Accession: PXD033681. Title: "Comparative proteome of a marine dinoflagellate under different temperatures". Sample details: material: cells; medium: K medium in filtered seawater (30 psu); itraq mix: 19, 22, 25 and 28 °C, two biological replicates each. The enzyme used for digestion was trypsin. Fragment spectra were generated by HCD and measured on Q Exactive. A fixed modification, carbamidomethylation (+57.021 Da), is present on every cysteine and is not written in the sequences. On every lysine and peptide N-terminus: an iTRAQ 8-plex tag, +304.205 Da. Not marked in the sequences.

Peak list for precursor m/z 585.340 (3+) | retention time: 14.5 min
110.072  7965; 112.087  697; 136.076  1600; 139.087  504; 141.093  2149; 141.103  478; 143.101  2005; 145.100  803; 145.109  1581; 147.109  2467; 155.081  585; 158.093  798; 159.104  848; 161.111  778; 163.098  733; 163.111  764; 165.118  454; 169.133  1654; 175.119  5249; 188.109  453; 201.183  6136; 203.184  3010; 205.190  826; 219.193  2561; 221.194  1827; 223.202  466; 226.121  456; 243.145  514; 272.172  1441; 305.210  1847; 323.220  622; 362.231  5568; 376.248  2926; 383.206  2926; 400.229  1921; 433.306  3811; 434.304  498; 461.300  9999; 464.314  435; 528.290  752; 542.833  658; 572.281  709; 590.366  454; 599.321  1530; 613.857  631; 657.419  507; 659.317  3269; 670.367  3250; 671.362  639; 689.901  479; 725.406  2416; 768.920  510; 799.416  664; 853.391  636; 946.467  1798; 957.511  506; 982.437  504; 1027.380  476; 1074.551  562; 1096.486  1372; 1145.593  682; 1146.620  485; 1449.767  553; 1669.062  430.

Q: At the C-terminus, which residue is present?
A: R = arginine.

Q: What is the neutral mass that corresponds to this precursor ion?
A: That works out to 1752.998 Da: (m/z − 1.00728) × 3.

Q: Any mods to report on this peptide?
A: Modifications to report: none.

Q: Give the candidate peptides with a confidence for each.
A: AKFEAAGAPGAR (near certain)

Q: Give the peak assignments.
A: 175.119 -> y1, 670.367 -> y8, 376.248 -> b1, 383.206 -> y4-NH3, 400.229 -> y4, 305.210 -> cleaved tag, 946.467 -> y10, 599.321 -> y7, 158.093 -> y1-NH3, 528.290 -> y6, 112.087 -> immonium R-NH3, 799.416 -> y9, 542.833 -> b4 2+, 689.901 -> y11 2+, 226.121 -> internal GAP

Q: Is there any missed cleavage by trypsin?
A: 1 missed: after K2.